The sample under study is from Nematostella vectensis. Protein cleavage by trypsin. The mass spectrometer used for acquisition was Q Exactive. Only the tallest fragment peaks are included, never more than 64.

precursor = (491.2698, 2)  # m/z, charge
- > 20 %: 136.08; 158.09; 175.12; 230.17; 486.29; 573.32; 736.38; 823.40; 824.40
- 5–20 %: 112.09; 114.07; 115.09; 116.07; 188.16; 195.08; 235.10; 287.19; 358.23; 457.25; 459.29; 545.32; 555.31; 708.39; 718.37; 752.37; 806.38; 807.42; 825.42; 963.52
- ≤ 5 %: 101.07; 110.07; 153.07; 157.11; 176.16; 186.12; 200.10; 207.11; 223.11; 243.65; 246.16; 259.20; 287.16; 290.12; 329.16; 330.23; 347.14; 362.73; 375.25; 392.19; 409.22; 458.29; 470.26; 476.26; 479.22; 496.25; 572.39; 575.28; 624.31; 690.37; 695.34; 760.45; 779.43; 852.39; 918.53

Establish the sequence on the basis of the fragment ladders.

The uncharged mass of the precursor at m/z 491.2698 (2+) is 980.525 Da.

From the C-terminus, the y series, with water plus one proton (19.018) as its origin:
y1 175.12: +156.10 = R
y2 246.16: +71.04 = A
y3 409.22: +163.06 = Y
y4 496.25: +87.03 = S
y5 624.31: +128.06 = Q
y6 695.34: +71.03 = A
From the last y ion to the whole peptide (MH+): 286.19 = G with the terminal +229.16

Stepping through the b ions from the N-terminus, beginning from a proton (1.007):
b1 287.19: +286.18 = G with the terminal +229.16
b2 358.23: +71.04 = A
b3 486.29: +128.06 = Q
b4 573.32: +87.03 = S
b5 736.38: +163.06 = Y
b6 807.42: +71.04 = A
Remaining mass between the last b ion and MH+ - H2O: 156.10 = R

The peptide (+229.16)-GAQSYAR is the match, with a theoretical mass of 980.524 Da.

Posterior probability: 0.99
What each peak is: {"imm Q": 101.07, "imm R-NH3": 112.09, "imm Y": 136.08, "y1-H2O": 157.11, "y1-NH3": 158.09, "y1": 175.12, "AQ internal": 200.10, "intact tag": 230.17, "y2": 246.16, "a1": 259.20, "b1": 287.19, "a2": 330.23, "b2": 358.23, "y3-NH3": 392.19, "y3": 409.22, "a3": 458.29, "y4-NH3": 479.22, "b3": 486.29, "y4": 496.25, "a4": 545.32, "b4-H2O": 555.31, "b4": 573.32, "y5": 624.31, "y6": 695.34, "a5": 708.39, "b5-H2O": 718.37, "b5": 736.38, "a6": 779.43, "b6": 807.42}